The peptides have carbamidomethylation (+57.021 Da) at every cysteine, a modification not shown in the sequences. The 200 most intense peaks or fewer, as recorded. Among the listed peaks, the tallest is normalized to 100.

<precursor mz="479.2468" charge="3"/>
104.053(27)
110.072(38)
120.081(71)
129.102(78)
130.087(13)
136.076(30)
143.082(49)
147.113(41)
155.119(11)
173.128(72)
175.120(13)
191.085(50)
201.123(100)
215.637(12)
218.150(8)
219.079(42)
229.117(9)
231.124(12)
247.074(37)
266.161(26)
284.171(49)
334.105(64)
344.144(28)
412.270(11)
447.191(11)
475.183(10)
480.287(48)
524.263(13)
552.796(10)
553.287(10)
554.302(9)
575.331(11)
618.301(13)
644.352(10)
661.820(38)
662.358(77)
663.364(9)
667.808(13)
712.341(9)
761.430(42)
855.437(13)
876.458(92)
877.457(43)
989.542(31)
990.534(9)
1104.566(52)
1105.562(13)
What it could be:
* LSMDIDVSYKHK (confidence 99%)
Modifications: none
Elemental formula: C63H102N16O20S
Theoretical neutral mass: 1434.7177 Da
Cleavages seen: 11 of 11
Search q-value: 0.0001
Taxon: Homo sapiens
Observed mass: 1434.719 Da
Stretches of unproven order: none
Identified fragments: 201.123: b2, 876.458: y7, 129.102: y1-18, 662.358: y5, 173.128: a2, 334.105: int SMD, 1104.566: y9, 191.085: int SM-28, 284.171: y2, 877.457: y7 isotope, 219.079: int SM, 761.430: y6, 147.113: y1, 110.072: imm. H, 661.820: y11^2, 247.074: int MD, 989.542: y8, 136.076: imm. Y, 344.144: int DID, 104.053: imm. M, 266.161: y2-18, 1105.562: y9 isotope, 618.301: y10^2, 130.087: y1-17, 447.191: b4, 575.331: y4, 412.270: y3, 475.183: int MDID, 644.352: y5-18, 552.796: y9^2, 663.364: y5 isotope, 229.117: int DI

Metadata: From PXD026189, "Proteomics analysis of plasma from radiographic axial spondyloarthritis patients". Organism: Homo sapiens. Recorded for this sample: material: depleted plasma; treatment: adalimumab; clinical group: axial spondyloarthritis, responder. Peptides were produced with trypsin as the protease. Spectra were acquired on Q Exactive HF.